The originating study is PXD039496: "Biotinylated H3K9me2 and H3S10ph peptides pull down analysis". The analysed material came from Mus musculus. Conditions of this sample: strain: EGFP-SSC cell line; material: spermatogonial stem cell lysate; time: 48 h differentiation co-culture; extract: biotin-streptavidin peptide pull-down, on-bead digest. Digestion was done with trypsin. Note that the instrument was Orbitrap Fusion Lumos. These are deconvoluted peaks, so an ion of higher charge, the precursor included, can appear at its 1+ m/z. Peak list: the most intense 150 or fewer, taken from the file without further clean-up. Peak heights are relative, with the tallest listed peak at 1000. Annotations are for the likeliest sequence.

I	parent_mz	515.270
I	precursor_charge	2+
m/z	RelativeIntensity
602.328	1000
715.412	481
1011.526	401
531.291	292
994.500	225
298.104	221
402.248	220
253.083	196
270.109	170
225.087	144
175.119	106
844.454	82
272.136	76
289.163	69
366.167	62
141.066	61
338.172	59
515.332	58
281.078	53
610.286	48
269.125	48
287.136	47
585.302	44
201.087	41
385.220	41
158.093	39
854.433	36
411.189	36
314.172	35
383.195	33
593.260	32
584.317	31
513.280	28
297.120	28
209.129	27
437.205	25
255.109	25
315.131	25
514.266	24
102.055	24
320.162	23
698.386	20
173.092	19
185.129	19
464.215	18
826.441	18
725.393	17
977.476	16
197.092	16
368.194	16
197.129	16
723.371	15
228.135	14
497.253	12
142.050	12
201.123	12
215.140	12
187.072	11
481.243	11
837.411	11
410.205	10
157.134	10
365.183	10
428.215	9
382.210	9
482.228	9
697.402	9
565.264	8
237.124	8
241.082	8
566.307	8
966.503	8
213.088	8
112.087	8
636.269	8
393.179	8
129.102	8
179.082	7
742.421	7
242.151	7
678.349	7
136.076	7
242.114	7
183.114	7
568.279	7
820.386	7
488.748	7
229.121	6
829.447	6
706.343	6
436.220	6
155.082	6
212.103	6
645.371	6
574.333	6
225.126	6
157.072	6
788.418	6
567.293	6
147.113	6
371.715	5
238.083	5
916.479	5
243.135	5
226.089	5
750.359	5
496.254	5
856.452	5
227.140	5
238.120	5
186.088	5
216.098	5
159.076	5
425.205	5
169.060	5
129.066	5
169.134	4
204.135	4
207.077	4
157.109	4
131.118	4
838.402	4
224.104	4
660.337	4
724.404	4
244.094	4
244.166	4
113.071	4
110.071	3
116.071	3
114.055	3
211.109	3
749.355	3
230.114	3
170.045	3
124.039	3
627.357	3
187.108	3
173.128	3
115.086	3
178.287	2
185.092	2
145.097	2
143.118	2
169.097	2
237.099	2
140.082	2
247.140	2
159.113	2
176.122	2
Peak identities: y1 +R (175.12) | y2 +N (289.16) | y3 +I (402.25) | y4 +E (531.29) | y5 +A (602.33) | y6 +I (715.41) | y7 +E (844.45) | b1 +[Carbamidomethyl]-Q (186.09) | b2 +E (315.13) | b3 +I (428.22) | y1-H2O (157.11) | y2-NH3 (272.14) | y3-NH3 (385.22) | y4-H2O (513.28) | y5-H2O (584.32) | y5-NH3 (585.30) | y6-H2O (697.40) | y6-NH3 (698.39) | y7-H2O (826.44) | b2-H2O (297.12) | b2-NH3 (298.10) | b3-H2O (410.21) | b3-NH3 (411.19) | b4-H2O (481.24) | b4-NH3 (482.23) | b5-H2O (610.29) | b6-H2O (723.37) | b7-H2O (837.41) | b7-NH3 (838.40) | a1 (158.09) | a2 (287.14) | IA-CO internal (157.13) | AE-CO internal (173.09) | IA internal (185.13) | AE internal (201.09) | EI-CO internal (215.14) | EI-H2O internal (225.13) | IN internal (228.14) | EI internal (243.14) | EIA internal (314.17) | Imm-E (102.06) | Imm-R-NH3 (112.09) | y1 isotope (176.12)
Rank 1: [Carbamidomethyl]-QEIAEINR
Estimated probability: 0.75
Precursor neutral mass: 1028.525 Da